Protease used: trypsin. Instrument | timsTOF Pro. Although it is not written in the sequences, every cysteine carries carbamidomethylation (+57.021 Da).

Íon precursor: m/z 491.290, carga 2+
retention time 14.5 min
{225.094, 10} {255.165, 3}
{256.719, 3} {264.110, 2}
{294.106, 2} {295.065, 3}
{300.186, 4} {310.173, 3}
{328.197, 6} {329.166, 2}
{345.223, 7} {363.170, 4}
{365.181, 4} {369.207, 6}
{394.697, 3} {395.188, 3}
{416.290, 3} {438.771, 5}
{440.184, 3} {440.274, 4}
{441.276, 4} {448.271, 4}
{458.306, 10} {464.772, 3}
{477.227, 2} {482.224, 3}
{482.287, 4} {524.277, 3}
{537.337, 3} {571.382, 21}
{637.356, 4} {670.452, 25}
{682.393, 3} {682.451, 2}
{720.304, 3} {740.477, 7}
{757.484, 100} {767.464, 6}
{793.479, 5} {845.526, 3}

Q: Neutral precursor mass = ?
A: 980.565 Da, calculated as (m/z − 1.00728) × 2.

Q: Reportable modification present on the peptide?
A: No.

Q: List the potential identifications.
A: {"SHSVILLGR": "high"}

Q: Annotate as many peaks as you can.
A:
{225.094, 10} [b(2)] {255.165, 3} [?]
{256.719, 3} [?] {264.110, 2} [?]
{294.106, 2} [?] {295.065, 3} [?]
{300.186, 4} [internal-SVI] {310.173, 3} [b(6)-H2O(2+)]
{328.197, 6} [y(3)-NH3] {329.166, 2} [?]
{345.223, 7} [y(3)] {363.170, 4} [?]
{365.181, 4} [?] {369.207, 6} [?]
{394.697, 3} [?] {395.188, 3} [?]
{416.290, 3} [?] {438.771, 5} [y(8)-H2O(2+)]
{440.184, 3} [?] {440.274, 4} [?]
{441.276, 4} [y(4)-NH3] {448.271, 4} [?]
{458.306, 10} [y(4)] {464.772, 3} [?]
{477.227, 2} [?] {482.224, 3} [?]
{482.287, 4} [prec-H2O(2+)] {524.277, 3} [b(5)]
{537.337, 3} [?] {571.382, 21} [y(5)]
{637.356, 4} [b(6)] {670.452, 25} [y(6)]
{682.393, 3} [?] {682.451, 2} [?]
{720.304, 3} [?] {740.477, 7} [y(7)-NH3]
{757.484, 100} [y(7)] {767.464, 6} [?]
{793.479, 5} [?] {845.526, 3} [?]